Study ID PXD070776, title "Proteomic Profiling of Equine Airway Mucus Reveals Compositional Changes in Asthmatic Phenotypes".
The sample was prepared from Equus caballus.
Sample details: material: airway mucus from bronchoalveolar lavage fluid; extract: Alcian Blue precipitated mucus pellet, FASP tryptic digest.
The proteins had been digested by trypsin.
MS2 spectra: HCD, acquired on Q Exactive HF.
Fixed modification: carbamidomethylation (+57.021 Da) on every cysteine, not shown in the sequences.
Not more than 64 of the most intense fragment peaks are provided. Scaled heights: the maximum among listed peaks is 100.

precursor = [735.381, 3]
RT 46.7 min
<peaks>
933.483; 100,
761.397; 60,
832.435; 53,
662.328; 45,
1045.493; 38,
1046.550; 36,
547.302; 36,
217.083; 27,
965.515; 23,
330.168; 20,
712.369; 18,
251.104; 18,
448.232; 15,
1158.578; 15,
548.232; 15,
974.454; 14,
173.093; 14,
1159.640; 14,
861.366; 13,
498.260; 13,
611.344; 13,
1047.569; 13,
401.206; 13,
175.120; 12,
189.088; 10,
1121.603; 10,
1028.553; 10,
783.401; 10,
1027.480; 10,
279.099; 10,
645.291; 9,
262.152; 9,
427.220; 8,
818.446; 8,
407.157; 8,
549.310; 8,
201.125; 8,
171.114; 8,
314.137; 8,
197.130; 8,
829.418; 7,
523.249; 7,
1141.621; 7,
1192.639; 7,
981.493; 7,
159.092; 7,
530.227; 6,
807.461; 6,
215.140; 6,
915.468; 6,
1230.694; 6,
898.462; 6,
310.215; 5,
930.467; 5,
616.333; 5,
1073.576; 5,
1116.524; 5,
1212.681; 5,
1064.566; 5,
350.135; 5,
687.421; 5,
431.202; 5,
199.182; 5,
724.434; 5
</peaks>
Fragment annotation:
* 933.483 = y8
* 761.397 = y6
* 832.435 = y7
* 662.328 = y5
* 1045.493 = b10
* 547.302 = y4
* 217.083 = b2
* 330.168 = b3
* 448.232 = y3
* 1158.578 = b11
* 974.454 = b9
* 173.093 = TA internal
* 861.366 = b8
* 498.260 = PSELA internal
* 611.344 = PSELAL internal
* 401.206 = b4
* 175.120 = y1
* 189.088 = a2
* 1028.553 = y9-H2O
* 1027.480 = b10-H2O
* 645.291 = b6
* 262.152 = y2
* 427.220 = PSEL internal
* 171.114 = AV internal
* 314.137 = PSE internal
* 197.130 = LT-H2O internal
* 981.493 = b10-CH4SO
* 159.092 = imm. W
* 530.227 = b5-H2O
* 215.140 = LT internal
* 915.468 = y8-H2O
* 1230.694 = y11
* 1212.681 = y11-H2O
* 431.202 = y3-NH3
Top candidate: SELAM(ox)PSELALLTAVDVWSR (99%)
Calculated mass: 2203.1195 Da | Intensity explained: 68% | Source protein: Galectin-3-binding protein (LGALS3BP, A0A3Q2I8H8) | Observed mass: 2203.121 Da
Probably co-isolated: DYAGVFMDAGLALK (2+, m/z 735.87): b2 279.099, b3 350.135, b4 407.157, y8 818.446, y9 965.515, y11 1121.603, y12 1192.639